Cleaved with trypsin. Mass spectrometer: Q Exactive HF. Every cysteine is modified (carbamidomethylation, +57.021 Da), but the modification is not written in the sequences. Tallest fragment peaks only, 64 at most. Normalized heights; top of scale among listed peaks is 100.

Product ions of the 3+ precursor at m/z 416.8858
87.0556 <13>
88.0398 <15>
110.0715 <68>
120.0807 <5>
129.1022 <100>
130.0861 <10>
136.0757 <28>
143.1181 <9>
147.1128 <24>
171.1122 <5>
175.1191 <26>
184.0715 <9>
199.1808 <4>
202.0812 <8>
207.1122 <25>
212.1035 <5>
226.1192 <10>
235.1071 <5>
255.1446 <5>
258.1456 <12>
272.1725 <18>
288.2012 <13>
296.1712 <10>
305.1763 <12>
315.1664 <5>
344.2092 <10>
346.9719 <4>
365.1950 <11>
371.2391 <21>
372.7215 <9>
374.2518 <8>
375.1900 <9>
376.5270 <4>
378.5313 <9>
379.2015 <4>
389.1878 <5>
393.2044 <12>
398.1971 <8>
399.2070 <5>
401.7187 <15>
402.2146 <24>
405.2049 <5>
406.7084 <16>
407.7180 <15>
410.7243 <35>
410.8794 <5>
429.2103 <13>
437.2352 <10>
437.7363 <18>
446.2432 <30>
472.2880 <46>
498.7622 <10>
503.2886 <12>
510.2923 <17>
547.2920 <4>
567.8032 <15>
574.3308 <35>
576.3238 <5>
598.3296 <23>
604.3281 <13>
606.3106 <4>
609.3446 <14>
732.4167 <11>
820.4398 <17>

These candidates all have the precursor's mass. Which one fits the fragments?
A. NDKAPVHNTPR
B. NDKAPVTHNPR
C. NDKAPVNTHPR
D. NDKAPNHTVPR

Final answer: D, NDKAPNHTVPR. Matched b and y ions by option: 8 for A, 8 for B, 8 for C and 13 for D.

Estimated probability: 99%
Interpreted peaks:
ion	m/z
a1	87.0556
immonium D	88.0398
immonium H	110.0715
y1	175.1191
a2	202.0812
internal PN	212.1035
y2-NH3	255.1446
y2	272.1725
y5-H2O++	296.1712
y5++	305.1763
internal DKA	315.1664
y3	371.2391
b7++	389.1878
y7-H2O++	401.7187
y7-NH3++	402.2146
y7++	410.7243
precursor-H2O+++	410.8794
b4	429.2103
y8-H2O++	437.2352
y8-NH3++	437.7363
y8++	446.2432
y4	472.2880
y9++	510.2923
y10++	567.8032
y5	609.3446
y7	820.4398